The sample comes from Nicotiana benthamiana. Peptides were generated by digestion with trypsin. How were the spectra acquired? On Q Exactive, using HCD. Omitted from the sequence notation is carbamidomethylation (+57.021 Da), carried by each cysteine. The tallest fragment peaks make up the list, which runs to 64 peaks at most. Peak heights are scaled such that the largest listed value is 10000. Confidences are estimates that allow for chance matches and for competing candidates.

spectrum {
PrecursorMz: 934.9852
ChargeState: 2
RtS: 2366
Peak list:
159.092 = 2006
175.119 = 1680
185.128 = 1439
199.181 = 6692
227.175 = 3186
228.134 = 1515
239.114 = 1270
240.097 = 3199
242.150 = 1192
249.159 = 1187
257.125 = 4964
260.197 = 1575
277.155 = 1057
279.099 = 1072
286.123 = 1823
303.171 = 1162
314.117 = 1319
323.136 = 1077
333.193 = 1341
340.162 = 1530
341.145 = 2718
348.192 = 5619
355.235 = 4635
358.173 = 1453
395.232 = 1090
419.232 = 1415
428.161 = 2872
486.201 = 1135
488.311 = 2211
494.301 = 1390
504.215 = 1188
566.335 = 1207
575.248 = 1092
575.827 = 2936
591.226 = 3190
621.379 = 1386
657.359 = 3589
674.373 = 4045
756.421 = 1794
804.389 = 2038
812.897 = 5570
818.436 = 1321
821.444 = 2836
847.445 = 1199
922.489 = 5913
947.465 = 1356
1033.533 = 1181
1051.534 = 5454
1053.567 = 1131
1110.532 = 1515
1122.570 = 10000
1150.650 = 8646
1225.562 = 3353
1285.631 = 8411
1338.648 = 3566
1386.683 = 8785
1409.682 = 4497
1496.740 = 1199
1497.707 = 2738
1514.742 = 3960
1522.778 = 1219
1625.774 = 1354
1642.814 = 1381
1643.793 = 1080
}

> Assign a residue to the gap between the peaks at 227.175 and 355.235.
The match is glutamine (Q): gap 128.060, residue mass 128.059.

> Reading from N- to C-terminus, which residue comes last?
Lysine (K).

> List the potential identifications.
* LIQQTYAETFGEDLLK	firm, 99%

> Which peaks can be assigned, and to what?
260.197 -> y2, 488.311 -> y4, 674.373 -> y6, 821.444 -> y7, 922.489 -> y8, 1051.534 -> y9, 1122.570 -> y10, 1285.631 -> y11, 1386.683 -> y12, 1514.742 -> y13, 1642.814 -> y14, 227.175 -> b2, 355.235 -> b3, 818.436 -> b7, 1033.533 -> y9-H2O, 1496.740 -> y13-H2O, 1497.707 -> y13-NH3, 1625.774 -> y14-NH3, 812.897 -> y14-H2O 2+, 566.335 -> b5-H2O, 199.181 -> a2, 242.150 -> int(IQ), 257.125 -> int(QQ), 340.162 -> int(QQT-H2O), 358.173 -> int(QQT)
Probably mixed in: LAYIALDYEQELETAK, 2+, precursor 935.48. Ions: 185.128 -> b2, 348.192 -> b3, 947.465 -> y8, 1110.532 -> y9, 1225.562 -> y10, 1338.648 -> y11, 1409.682 -> y12